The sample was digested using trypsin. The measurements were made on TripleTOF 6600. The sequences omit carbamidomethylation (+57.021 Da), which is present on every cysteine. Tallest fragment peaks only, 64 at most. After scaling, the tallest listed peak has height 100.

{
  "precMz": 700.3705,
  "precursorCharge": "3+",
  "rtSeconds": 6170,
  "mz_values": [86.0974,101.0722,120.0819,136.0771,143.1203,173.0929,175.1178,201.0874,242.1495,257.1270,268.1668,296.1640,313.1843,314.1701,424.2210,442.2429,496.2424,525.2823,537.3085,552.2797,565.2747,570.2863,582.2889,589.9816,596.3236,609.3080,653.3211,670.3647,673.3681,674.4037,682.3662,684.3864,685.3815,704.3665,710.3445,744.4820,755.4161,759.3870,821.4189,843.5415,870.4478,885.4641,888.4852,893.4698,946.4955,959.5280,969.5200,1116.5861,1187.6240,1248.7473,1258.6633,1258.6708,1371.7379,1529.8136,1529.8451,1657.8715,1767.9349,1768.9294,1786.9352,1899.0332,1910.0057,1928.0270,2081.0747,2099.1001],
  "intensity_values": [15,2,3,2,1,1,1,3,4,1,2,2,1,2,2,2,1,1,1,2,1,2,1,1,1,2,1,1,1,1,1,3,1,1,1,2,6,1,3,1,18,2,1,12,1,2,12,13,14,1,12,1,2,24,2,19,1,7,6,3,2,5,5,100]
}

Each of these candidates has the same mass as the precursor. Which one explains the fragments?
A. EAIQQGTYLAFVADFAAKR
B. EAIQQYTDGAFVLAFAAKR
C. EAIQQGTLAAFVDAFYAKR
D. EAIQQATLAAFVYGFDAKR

Answer: C
In terms of matched b and y ions, the counts are 9 for A, 8 for B, 17 for C and 8 for D.

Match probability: 0.99
Fragment assignments: immonium L/I = 86.0974; immonium Q = 101.0722; immonium F = 120.0819; immonium Y = 136.0771; a2 = 173.0929; y1 = 175.1178; b2 = 201.0874; internal IQ = 242.1495; internal QQ = 257.1270; b3-H2O = 296.1640; b3 = 314.1701; b4-H2O = 424.2210; y4 = 537.3085; b5-H2O = 552.2797; b5 = 570.2863; b6-H2O = 609.3080; y5 = 684.3864; b7-H2O = 710.3445; y6 = 755.4161; y7 = 870.4478; y16^2+ = 893.4698; y8 = 969.5200; y9 = 1116.5861; y10 = 1187.6240; y11 = 1258.6633; y12 = 1371.7379; y14 = 1529.8136; y15 = 1657.8715; y16-H2O = 1767.9349; y16-NH3 = 1768.9294; y17 = 1899.0332; parent = 2099.1001